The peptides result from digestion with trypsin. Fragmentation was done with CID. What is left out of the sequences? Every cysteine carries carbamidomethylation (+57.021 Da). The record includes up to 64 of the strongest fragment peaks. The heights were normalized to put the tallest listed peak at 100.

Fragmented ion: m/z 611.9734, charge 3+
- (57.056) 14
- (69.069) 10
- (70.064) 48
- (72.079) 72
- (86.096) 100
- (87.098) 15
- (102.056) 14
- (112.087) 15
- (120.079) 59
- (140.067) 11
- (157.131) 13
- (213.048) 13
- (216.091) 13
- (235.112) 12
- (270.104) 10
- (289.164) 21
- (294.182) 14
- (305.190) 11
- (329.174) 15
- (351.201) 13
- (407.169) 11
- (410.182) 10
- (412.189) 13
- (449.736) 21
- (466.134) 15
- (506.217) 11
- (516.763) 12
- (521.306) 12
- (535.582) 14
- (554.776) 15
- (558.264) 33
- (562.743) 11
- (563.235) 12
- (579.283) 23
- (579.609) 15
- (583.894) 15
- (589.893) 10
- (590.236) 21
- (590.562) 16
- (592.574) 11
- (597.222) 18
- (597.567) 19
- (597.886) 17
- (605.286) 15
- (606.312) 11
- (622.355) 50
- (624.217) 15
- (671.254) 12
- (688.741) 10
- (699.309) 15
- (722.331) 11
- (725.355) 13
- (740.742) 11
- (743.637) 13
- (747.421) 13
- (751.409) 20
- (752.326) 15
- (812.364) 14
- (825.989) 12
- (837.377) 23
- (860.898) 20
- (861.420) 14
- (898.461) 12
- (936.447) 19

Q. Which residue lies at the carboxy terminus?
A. K (lysine).

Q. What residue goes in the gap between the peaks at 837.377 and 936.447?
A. Delta = 99.070; match: valine (V) (residue mass 99.068).

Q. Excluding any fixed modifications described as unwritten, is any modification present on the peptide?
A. No.

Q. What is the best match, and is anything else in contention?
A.
* IAEAHGEEVFETAVGFK (0.99)

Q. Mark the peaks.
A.
86.096 → immonium L/I
72.079 → immonium V
120.079 → immonium F
622.355 → y6
837.377 → b8
579.283 → b6
449.736 → y8++
860.898 → y16++
751.409 → y7
936.447 → b9
87.098 → immonium L/I iso1
294.182 → y2
102.056 → immonium E
351.201 → y3
725.355 → y13++
157.131 → a2
898.461 → y8
521.306 → y5
410.182 → b8-H2O++

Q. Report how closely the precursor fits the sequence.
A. The calculated m/z equals 611.9721; accordingly, the error equals +2.1 ppm.

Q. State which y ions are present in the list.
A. y2, y3, y5, y6, y7, y8, y13 and y16.